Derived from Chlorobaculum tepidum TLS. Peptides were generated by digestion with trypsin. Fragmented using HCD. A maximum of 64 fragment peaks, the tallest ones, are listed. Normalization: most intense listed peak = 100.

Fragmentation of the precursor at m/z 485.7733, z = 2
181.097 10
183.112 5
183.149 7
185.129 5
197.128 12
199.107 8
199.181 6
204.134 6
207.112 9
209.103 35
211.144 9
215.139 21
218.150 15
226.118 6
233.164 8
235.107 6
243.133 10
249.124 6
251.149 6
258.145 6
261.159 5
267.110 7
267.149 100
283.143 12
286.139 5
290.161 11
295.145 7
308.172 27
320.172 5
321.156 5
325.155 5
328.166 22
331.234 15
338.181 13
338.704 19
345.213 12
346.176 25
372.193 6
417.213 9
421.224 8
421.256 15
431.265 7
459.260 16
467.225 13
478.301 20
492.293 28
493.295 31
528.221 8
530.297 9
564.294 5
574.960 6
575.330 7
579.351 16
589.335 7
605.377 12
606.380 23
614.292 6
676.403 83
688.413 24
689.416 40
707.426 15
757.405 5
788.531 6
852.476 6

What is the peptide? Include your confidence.
FFPTFLAK
Confidence: secure, 99%
Competing matches: none

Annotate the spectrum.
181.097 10 unknown
183.112 5 unknown
183.149 7 unknown
185.129 5 unknown
197.128 12 unknown
199.107 8 unknown
199.181 6 unknown
204.134 6 unknown
207.112 9 unknown
209.103 35 unknown
211.144 9 unknown
215.139 21 unknown
218.150 15 y2
226.118 6 unknown
233.164 8 unknown
235.107 6 unknown
243.133 10 unknown
249.124 6 unknown
251.149 6 unknown
258.145 6 unknown
261.159 5 unknown
267.110 7 unknown
267.149 100 a2
283.143 12 unknown
286.139 5 unknown
290.161 11 unknown
295.145 7 b2
308.172 27 unknown
320.172 5 unknown
321.156 5 unknown
325.155 5 unknown
328.166 22 internal-FPT-H2O
331.234 15 y3
338.181 13 unknown
338.704 19 y6^2
345.213 12 unknown
346.176 25 internal-FPT
372.193 6 unknown
417.213 9 unknown
421.224 8 unknown
421.256 15 unknown
431.265 7 unknown
459.260 16 internal-PTFL
467.225 13 unknown
478.301 20 y4
492.293 28 unknown
493.295 31 unknown
528.221 8 unknown
530.297 9 internal-PTFLA
564.294 5 unknown
574.960 6 unknown
575.330 7 unknown
579.351 16 y5
589.335 7 unknown
605.377 12 unknown
606.380 23 unknown
614.292 6 unknown
676.403 83 y6
688.413 24 unknown
689.416 40 unknown
707.426 15 unknown
757.405 5 unknown
788.531 6 unknown
852.476 6 unknown

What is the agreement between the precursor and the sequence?
-0.4 ppm, based on a calculated m/z of 485.7735.